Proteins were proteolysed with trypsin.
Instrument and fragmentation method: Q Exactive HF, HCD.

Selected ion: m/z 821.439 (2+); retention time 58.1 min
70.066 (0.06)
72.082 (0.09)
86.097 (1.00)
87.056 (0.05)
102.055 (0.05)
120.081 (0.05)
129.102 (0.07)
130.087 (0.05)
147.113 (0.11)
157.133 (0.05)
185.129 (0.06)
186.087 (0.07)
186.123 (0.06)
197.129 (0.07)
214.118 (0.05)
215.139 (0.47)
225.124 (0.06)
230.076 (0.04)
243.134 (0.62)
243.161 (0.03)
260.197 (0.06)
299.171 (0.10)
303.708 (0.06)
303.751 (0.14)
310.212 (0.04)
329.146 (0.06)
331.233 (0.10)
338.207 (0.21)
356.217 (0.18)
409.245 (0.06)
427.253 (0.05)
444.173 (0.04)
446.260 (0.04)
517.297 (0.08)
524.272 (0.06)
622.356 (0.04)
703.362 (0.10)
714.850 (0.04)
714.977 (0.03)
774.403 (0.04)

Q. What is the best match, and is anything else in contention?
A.
  ELLANVDLAGEADALK | secure

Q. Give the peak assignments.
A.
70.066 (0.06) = unassigned
72.082 (0.09) = V immonium
86.097 (1.00) = L/I immonium
87.056 (0.05) = N immonium
102.055 (0.05) = a1
120.081 (0.05) = unassigned
129.102 (0.07) = y1-H2O
130.087 (0.05) = y1-NH3
147.113 (0.11) = y1
157.133 (0.05) = int LA-CO
185.129 (0.06) = int LA
186.087 (0.07) = int AN
186.123 (0.06) = int NV-CO
197.129 (0.07) = unassigned
214.118 (0.05) = int NV
215.139 (0.47) = a2
225.124 (0.06) = b2-H2O
230.076 (0.04) = unassigned
243.134 (0.62) = b2
243.161 (0.03) = unassigned
260.197 (0.06) = y2
299.171 (0.10) = int LAN
303.708 (0.06) = unassigned
303.751 (0.14) = unassigned
310.212 (0.04) = unassigned
329.146 (0.06) = int NVD
331.233 (0.10) = y3
338.207 (0.21) = b3-H2O
356.217 (0.18) = b3
409.245 (0.06) = b4-H2O
427.253 (0.05) = b4
444.173 (0.04) = unassigned
446.260 (0.04) = y4
517.297 (0.08) = y5
524.272 (0.06) = b5-NH3
622.356 (0.04) = b6-H2O
703.362 (0.10) = y7
714.850 (0.04) = unassigned
714.977 (0.03) = unassigned
774.403 (0.04) = y8